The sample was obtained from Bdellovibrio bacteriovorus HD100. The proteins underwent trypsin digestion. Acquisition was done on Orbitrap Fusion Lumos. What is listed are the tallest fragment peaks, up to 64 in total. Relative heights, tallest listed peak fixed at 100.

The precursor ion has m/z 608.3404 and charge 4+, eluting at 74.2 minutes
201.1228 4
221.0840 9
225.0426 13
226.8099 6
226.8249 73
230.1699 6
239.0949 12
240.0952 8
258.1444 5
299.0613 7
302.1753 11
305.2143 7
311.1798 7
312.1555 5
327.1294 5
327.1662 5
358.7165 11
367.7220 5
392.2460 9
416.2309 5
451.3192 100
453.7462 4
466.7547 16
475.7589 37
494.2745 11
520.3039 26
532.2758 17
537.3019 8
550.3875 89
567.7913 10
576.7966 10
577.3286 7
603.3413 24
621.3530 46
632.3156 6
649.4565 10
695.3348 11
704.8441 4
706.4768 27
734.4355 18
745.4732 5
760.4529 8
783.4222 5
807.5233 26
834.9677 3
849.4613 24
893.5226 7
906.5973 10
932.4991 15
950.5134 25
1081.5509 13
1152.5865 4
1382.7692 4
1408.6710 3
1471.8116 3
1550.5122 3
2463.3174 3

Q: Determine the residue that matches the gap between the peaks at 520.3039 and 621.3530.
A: The two peaks differ by 101.0491; this matches threonine (T), residue mass 101.0477.

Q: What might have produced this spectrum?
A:
- (tmtpro)-SQTLDTMAEGSVVTGVVK(tmtpro) (99%)

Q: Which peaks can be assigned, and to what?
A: int. VT at 201.1228; int. VTG at 258.1444; cleaved tag at 305.2143; b1 at 392.2460; y1 at 451.3192; b2 at 520.3039; y2 at 550.3875; b3-H2O at 603.3413; b3 at 621.3530; y3 at 649.4565; y4 at 706.4768; b4 at 734.4355; y5 at 807.5233; b5 at 849.4613; y6 at 906.5973; b6-H2O at 932.4991; b6 at 950.5134; b7 at 1081.5509; b8 at 1152.5865

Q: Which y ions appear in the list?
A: y1, y2, y3, y4, y5 and y6.

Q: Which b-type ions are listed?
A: b1, b2, b3, b4, b5, b6, b7 and b8.

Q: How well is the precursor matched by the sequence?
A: Computed m/z 608.3406, giving -0.3 ppm error.

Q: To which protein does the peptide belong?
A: Small ribosomal subunit protein bS1 (rpsA, Q6MP05), residues 216 to 233.